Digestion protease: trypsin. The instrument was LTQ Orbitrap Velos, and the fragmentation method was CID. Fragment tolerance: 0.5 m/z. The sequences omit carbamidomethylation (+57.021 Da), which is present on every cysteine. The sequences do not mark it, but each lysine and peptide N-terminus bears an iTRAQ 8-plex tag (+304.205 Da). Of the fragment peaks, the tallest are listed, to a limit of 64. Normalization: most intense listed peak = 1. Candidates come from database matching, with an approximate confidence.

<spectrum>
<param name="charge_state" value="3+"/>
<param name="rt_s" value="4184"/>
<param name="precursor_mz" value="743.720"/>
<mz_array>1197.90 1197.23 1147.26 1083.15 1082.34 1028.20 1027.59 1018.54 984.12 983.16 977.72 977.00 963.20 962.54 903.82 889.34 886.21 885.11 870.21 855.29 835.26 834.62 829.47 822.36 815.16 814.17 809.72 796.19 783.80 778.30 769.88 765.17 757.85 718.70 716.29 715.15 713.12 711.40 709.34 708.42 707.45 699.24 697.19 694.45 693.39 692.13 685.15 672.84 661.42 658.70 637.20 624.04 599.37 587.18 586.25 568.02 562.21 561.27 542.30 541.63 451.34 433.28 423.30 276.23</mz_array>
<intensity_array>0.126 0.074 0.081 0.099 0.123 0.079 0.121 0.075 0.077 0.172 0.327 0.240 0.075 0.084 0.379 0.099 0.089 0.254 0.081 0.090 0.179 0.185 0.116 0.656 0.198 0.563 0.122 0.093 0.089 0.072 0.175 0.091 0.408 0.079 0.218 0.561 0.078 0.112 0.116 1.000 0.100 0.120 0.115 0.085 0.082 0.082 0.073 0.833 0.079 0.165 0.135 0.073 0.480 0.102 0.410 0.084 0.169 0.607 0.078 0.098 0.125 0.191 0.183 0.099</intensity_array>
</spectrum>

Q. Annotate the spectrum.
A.
- 276.23: y2
- 423.30: y3
- 433.28: b1
- 561.27: b2
- 562.21: b2+i
- 586.25: y4
- 587.18: y4+i
- 599.37: b8^2
- 624.04: y10^2
- 672.84: b9^2
- 697.19: y5-H2O
- 708.42: b10^2
- 715.15: y5
- 716.29: y5+i
- 757.85: b11^2
- 814.17: y6
- 815.16: y6+i
- 822.36: b12^2
- 835.26: y14^2
- 903.82: b13^2
- 977.72: b14^2
- 1028.20: b15^2

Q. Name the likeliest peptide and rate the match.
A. QQPPDLVDFAVEYFTR (confidence 99%)